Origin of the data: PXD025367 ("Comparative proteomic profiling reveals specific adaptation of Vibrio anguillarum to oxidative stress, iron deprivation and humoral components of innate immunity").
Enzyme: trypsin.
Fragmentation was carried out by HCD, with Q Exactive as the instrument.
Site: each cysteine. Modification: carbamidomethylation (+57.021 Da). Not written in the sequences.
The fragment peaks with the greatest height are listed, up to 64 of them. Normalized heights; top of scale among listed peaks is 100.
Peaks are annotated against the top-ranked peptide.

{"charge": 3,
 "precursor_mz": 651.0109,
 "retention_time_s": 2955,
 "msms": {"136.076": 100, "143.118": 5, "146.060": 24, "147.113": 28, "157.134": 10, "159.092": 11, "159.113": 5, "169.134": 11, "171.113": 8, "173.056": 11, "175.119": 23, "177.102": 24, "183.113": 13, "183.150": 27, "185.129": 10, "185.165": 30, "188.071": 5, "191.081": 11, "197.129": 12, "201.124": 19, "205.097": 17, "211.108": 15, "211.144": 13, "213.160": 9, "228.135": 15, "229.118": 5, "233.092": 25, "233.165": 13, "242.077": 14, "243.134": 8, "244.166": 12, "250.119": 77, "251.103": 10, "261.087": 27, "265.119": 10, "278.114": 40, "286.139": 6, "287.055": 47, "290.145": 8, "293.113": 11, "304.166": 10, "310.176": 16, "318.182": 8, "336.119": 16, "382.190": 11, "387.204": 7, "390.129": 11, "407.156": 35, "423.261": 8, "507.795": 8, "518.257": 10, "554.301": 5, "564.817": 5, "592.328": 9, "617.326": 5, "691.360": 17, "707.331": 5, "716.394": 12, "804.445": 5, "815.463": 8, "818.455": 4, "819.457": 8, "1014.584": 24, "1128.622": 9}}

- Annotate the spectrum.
  147.11	y1 +K
310.18	y2 +Y
423.26	y3 +I
554.30	y4 +M
691.36	y5 +H
804.45	y6 +L
1014.58	y8 +PL
507.80	y8++
1128.62	y9 +N
564.82	y9++
278.11	b2 +NY
407.16	b3 +E
261.09	b2-NH3
390.13	b3-NH3
250.12	a2
177.10	int(GF-CO)
183.15	int(PL-CO)
201.12	int(EV-CO)
205.10	int(GF)
211.11	int(EV-H2O)
211.14	int(PL)
228.14	int(IN)
229.12	int(EV)
265.12	int(YE-CO)
286.14	int(EVG)
293.11	int(YE)
304.17	int(VGF)
318.18	int(GFI)
382.19	int(LHM)
592.33	int(PLLHM)
136.08	Imm-Y

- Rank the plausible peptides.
  NYEVGFINPLLHMIYK
Confidence: very strong, 99%
Competing matches: none close

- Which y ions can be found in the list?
  y1, y2, y3, y4, y5, y6, y8 and y9.

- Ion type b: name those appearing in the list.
  b2 and b3.